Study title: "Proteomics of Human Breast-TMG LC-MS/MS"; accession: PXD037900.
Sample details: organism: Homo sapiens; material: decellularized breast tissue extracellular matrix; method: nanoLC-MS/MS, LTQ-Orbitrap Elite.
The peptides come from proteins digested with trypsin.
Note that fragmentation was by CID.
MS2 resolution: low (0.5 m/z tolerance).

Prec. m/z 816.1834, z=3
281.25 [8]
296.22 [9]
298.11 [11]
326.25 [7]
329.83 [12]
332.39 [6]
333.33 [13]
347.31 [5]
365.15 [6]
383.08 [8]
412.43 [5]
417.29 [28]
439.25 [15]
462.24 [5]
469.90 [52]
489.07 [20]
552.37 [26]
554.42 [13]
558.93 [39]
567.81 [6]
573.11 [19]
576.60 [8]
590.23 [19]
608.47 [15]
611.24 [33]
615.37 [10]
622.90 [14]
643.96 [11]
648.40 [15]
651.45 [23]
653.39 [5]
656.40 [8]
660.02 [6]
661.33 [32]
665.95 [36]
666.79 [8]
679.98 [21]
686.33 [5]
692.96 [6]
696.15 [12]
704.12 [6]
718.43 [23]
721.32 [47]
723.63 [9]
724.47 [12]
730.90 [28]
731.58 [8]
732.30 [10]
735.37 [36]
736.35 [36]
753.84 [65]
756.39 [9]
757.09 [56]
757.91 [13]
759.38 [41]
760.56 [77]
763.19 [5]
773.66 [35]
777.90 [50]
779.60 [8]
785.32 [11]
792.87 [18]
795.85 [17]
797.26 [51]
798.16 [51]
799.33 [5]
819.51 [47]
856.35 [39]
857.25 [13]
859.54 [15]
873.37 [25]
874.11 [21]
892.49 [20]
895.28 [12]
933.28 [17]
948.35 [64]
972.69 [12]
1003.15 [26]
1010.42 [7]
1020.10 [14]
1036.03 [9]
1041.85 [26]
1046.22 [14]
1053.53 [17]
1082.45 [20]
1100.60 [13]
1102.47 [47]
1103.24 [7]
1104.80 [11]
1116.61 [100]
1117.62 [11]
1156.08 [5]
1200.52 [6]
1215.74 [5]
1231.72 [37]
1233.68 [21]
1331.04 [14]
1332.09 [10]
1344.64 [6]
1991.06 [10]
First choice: LVLLLPAADVLLVPANVPPLALPK (90%)
PTMs: none | Molecular formula: C119H204N26O28 | Calculated mass: 2445.5338 Da | Share of listed intensity explained: 28% | Cleavages seen: 9 of 23 | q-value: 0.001 | Precursor neutral mass: 2445.528 Da
Peak annotations:
- 735.37: y7
- 1116.61: y11
- 558.93: y11(2+)
- 1215.74: y12
- 608.47: y12(2+)
- 721.32: y14(2+)
- 326.25: b3
- 439.25: b4
- 552.37: b5
- 1231.72: b12
- 665.95: b13(2+)
- 856.35: b17(2+)
- 1010.42: b20(2+)
- 1102.47: b22(2+)
- 718.43: y7-17
- 1100.60: b11-18
- 298.11: a3
- 948.35: y9 or y19(2+)